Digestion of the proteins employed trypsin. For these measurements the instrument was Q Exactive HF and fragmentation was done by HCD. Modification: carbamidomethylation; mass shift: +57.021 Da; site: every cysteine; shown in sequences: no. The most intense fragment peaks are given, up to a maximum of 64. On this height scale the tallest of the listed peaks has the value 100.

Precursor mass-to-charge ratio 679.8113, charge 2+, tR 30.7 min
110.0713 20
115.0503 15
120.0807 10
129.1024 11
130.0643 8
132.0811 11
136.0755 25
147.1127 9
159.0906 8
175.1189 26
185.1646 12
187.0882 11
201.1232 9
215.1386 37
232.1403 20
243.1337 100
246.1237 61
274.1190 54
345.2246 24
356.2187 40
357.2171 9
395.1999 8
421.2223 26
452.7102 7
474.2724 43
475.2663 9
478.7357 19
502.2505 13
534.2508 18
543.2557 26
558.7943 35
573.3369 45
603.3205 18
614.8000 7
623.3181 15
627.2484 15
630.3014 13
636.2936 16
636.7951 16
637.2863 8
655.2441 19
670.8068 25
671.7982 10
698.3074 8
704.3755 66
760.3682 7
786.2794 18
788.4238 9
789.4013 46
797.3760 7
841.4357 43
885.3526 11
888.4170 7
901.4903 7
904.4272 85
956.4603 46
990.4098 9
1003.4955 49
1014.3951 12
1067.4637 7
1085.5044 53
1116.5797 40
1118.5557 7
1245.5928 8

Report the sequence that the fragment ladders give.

Converting the precursor at m/z 679.8113 (2+) to neutral mass gives 1357.608 Da.

From the C-terminus, the y series, with water plus one proton (19.018) as its origin:
y1 175.1189: +156.1011 = R
y2 232.1403: +57.0214 = G
y3 345.2246: +113.0843 = L/I
y4 474.2724: +129.0478 = E
y5 573.3369: +99.0645 = V
y6 704.3755: +131.0386 = M
y7 841.4357: +137.0602 = H
y8 956.4603: +115.0246 = D
y9 1085.5044: +129.0441 = E
Last y ion to whole peptide (MH+): 273.11 = maybe C(+57.02) + L/I, or S + W; order not shown

Start at 1.007 (a proton) and follow the b series from the N-terminus:
b2 274.1190: +273.1117 = maybe C(+57.02) + L/I, or S + W; order not shown
b 655.2441: +381.1251 = unidentified residues
b 786.2794: +131.0353 = M
b 885.3526: +99.0732 = V
b 1014.3951: +129.0425 = E
Delta (MH+ - H2O - last b): 326.21 = unidentified residues

Combined: <gap 273.1117>EDHMVELGR. These steps give only the mass of each gap. Leu and Ile weigh the same, so both are written L.

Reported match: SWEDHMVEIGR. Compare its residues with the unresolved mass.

273.1117: SW, 273.111 by calculation
Its calculated mass is 1357.608 Da, and the precursor gives 1357.608.

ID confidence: very strong, 99%
Assigned peaks:
mz,ion
175.1189,y1
232.1403,y2
345.2246,y3
474.2724,y4
573.3369,y5
704.3755,y6
841.4357,y7
421.2223,y7^2
956.4603,y8
478.7357,y8^2
1085.5044,y9
543.2557,y9^2
636.2936,y10^2
274.1190,b2
655.2441,b5
786.2794,b6
885.3526,b7
1014.3951,b8
534.2508,y9-18^2
246.1237,a2
627.2484,a5
670.8068,prec-18^2
215.1386,int(EI-28)
243.1337,int(EI)
110.0713,imm. H
159.0906,imm. W
636.7951,y10^2 M+1